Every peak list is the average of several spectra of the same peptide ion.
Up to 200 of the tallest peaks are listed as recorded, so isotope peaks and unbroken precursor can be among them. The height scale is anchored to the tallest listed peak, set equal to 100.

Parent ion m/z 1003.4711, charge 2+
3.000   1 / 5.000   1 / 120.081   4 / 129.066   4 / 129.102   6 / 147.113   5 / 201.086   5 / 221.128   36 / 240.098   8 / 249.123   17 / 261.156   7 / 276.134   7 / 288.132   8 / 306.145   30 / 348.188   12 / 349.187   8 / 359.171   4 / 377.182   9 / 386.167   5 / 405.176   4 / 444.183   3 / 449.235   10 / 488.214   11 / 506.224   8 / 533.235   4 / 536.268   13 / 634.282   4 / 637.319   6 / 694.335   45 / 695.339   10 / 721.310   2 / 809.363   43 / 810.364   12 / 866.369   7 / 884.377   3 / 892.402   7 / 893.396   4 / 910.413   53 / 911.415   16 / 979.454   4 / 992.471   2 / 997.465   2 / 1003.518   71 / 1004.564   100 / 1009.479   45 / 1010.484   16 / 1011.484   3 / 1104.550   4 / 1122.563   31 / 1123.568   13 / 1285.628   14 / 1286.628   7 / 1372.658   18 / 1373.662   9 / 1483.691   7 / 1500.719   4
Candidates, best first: {"TFGAEQSYIVTN[+0.9840]GTSTSNK": "99%"}
Mods: deamidation on N12
Elemental formula: C85H132N22O34
Calculated monoisotopic mass: 2004.9276 Da
Bonds covered: 17 of 18
From protein: Constitutive lysine decarboxylase (ldcC, P52095)
Residues: 207-225
Species: Escherichia coli
Residues the ladder does not order: T1-F2
Assigned peaks: imm F at 120.081, int. GA at 129.066, y1-H2O+ at 129.102, y1+ at 147.113, int. AE at 201.086, a2+ at 221.128, b2+ at 249.123, y2+ at 261.156, int. FGA at 276.134, b3-H2O+ at 288.132, b3+ at 306.145, y3+ at 348.188, a4+ at 349.187, b4-H2O+ at 359.171, b4+ at 377.182, int. GAEQ at 386.167, int. FGAE at 405.176, y4+ at 449.235, b5-H2O+ at 488.214, b5+ at 506.224, y5+ at 536.268, b6+ at 634.282, y6+ at 637.319, y7+ at 694.335, y7+ isotope at 695.339, b7+ at 721.310, y8+ at 809.363, y8+ isotope at 810.364, b8-H2O+ at 866.369, b8+ at 884.377, y9-H2O+ at 892.402, y9-H2O+ isotope at 893.396, y9+ at 910.413, y9+ isotope at 911.415, b9-H2O+ at 979.454, b9+ at 997.465, y10+ at 1009.479, y10+ isotope at 1010.484, y10+ 2nd isotope at 1011.484, y11-H2O+ at 1104.550, y11+ at 1122.563, y11+ isotope at 1123.568, y12+ at 1285.628, y12+ isotope at 1286.628, y13+ at 1372.658, y13+ isotope at 1373.662, y14-NH3+ at 1483.691, y14+ at 1500.719

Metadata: Sample source (organism): Escherichia coli. The experiment used HCD for fragmentation.